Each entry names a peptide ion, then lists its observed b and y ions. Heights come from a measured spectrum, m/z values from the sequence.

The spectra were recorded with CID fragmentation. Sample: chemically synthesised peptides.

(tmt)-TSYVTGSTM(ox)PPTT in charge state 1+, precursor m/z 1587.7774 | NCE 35
581.31 = 14% b3; 680.38 = 26% b4; 781.43 = 25% b5; 838.45 = 21% b6; 908.40 = 3% y9;
925.48 = 34% b7; 1007.47 = 2% y10; 1026.53 = 58% b8; 1173.57 = 100% b9; 1270.62 = 3% b10;
1468.72 = 13% b12

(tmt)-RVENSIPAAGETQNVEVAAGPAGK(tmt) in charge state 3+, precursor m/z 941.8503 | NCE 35
301.20 = 2% y4 2+; 376.28 = 5% y1; 386.27 = 1% b1; 433.30 = 14% y2; 464.77 = 2% b6 2+;
504.33 = 5% y3; 513.30 = 1% b7 2+; 514.80 = 2% y9 2+; 584.34 = 1% b9 2+; 601.39 = 73% y4;
612.85 = 1% b10 2+; 614.38 = 4% b3; 658.41 = 100% y5; 677.37 = 7% b11 2+; 728.43 = 7% b4;
729.45 = 57% y6; 800.48 = 56% y7; 815.46 = 4% b5; 828.94 = 2% y15 2+; 899.55 = 59% y8;
928.54 = 35% b6; 963.00 = 25% b16 2+; 1005.05 = 7% y19 2+; 1012.53 = 4% b17 2+; 1028.59 = 32% y9;
1048.56 = 98% y20 2+; 1096.63 = 7% b8; 1105.58 = 2% y21 2+; 1127.66 = 7% y10; 1167.67 = 10% b9;
1170.11 = 2% y22 2+; 1196.13 = 4% b22 2+; 1224.69 = 6% b10; 1241.71 = 6% y11; 1353.73 = 6% b11;
1369.76 = 2% y12; 1454.78 = 2% b12; 1470.81 = 2% y13; 1582.84 = 2% b13; 1656.88 = 1% y15;
1727.91 = 2% y16; 1795.95 = 1% b15; 1924.99 = 1% b16

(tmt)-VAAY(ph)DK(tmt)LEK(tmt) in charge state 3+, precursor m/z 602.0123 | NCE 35
329.24 = 10% b1; 376.28 = 10% y1; 400.28 = 5% b2; 471.31 = 3% b3; 488.33 = 100% y4 2+;
505.32 = 6% y2; 545.85 = 3% y5 2+; 593.82 = 5% b6 2+; 618.40 = 4% y3; 650.36 = 7% b7 2+;
667.36 = 3% y6 2+; 702.88 = 12% y7 2+; 714.34 = 2% b4; 714.88 = 13% b8 2+; 738.40 = 30% y8 2+;
829.37 = 34% b5

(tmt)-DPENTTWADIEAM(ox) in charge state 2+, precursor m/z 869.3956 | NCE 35
345.20 = 15% b1; 366.13 = 22% y3; 442.25 = 9% b2; 479.22 = 11% y4; 571.29 = 11% b3;
594.24 = 28% y5; 665.28 = 43% y6; 685.34 = 15% b4; 786.38 = 93% b5; 851.36 = 93% y7;
887.43 = 46% b6; 952.41 = 15% y8; 1053.46 = 9% y9; 1073.51 = 87% b7; 1144.55 = 76% b8;
1167.50 = 4% y10; 1259.57 = 37% b9; 1372.66 = 100% b10; 1393.59 = 9% y12; 1501.70 = 91% b11;
1572.74 = 20% b12

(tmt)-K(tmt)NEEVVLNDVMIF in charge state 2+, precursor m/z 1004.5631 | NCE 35
579.35 = 10% b6 2+; 635.89 = 8% b7 2+; 692.91 = 9% b8 2+; 750.43 = 83% b9 2+; 799.96 = 52% b10 2+;
830.51 = 2% b3; 851.43 = 4% y7; 865.48 = 100% b11 2+; 922.02 = 54% b12 2+; 959.56 = 3% b4;
1058.62 = 5% b5; 1157.69 = 8% b6; 1270.78 = 4% b7; 1384.82 = 1% b8; 1499.85 = 1% b9;
1598.92 = 2% b10

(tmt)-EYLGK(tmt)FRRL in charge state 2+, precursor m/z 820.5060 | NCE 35
288.20 = 1% y2; 359.21 = 4% b1; 503.33 = 2% y6 2+; 522.28 = 3% b2; 635.36 = 2% b3;
641.40 = 20% y8 2+; 676.91 = 7% b7 2+; 754.96 = 100% b8 2+; 1005.65 = 1% y6; 1049.64 = 2% b5;
1196.71 = 1% b6; 1281.80 = 2% y8; 1352.81 = 7% b7

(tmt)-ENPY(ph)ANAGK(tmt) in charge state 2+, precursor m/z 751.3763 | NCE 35
345.21 = 1% y5 2+; 359.21 = 23% b1; 376.28 = 12% y1; 433.30 = 13% y2; 473.26 = 94% b2;
504.33 = 9% y3; 515.25 = 4% y7 2+; 570.31 = 2% b3; 572.27 = 6% y8 2+; 618.38 = 10% y4;
689.41 = 22% y5; 813.34 = 3% b4; 884.38 = 3% b5; 932.44 = 10% y6; 998.42 = 6% b6;
1029.50 = 100% y7; 1069.46 = 6% b7; 1126.48 = 8% b8; 1143.54 = 20% y8

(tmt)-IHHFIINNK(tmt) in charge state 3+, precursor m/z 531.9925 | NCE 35
302.68 = 2% y3 2+; 309.19 = 56% b3 2+; 343.25 = 5% b1; 359.23 = 6% y4 2+; 376.28 = 27% y1;
382.72 = 100% b4 2+; 415.77 = 4% y5 2+; 439.27 = 84% b5 2+; 480.31 = 38% b2; 489.30 = 13% y6 2+;
490.32 = 27% y2; 495.81 = 39% b6 2+; 552.83 = 30% b7 2+; 557.83 = 13% y7 2+; 604.36 = 71% y3;
609.85 = 22% b8 2+; 617.37 = 31% b3; 626.36 = 6% y8 2+; 717.45 = 68% y4; 764.44 = 8% b4;
830.53 = 33% y5; 877.52 = 3% b5; 977.60 = 4% y6